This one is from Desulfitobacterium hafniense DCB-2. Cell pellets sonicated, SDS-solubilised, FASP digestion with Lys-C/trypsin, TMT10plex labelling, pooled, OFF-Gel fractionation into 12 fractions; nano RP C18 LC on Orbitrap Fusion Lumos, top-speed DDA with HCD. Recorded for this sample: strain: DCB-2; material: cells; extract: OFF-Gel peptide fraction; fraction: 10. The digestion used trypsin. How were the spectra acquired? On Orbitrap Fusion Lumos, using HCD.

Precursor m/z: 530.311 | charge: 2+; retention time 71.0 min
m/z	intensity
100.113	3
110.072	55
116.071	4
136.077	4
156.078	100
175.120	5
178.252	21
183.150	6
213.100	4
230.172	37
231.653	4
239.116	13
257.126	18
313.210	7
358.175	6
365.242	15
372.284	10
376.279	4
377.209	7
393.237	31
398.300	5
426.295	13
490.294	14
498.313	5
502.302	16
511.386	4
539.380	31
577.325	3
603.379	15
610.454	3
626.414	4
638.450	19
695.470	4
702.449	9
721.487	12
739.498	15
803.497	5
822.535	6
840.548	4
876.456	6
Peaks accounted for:
- 156.078: y1 +H
- 257.126: y2 +T
- 358.175: y3 +T
- 377.209: b1 +[TMT6plex]-M[Oxidation]
- 490.294: b2 +I
- 603.379: b3 +L
- 702.449: b4 +V
- 803.497: b5 +T
- 239.116: y2-H2O
- 426.295: b2-CH4SO
- 539.380: b3-CH4SO
- 638.450: b4-CH4SO
- 739.498: b5-CH4SO
- 840.548: b6-CH4SO
- 498.313: p-CH4SO^2
- 110.072: imm(H)
- 230.172: cleaved tag
Call: [TMT6plex]-M[Oxidation]ILVTTH [99%]
PTMs: a TMT 6/10/11-plex tag on the N-terminus and oxidation on M1
Chemical formula: C44[13C]4H83N10[15N]O13S
Theoretical neutral mass: 1058.5997 Da
Backbone bonds with an ion: 6 of 6
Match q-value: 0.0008
Species: Desulfitobacterium hafniense
Peptide ends: one end was not made by the enzyme
Residues whose order the peaks leave open: none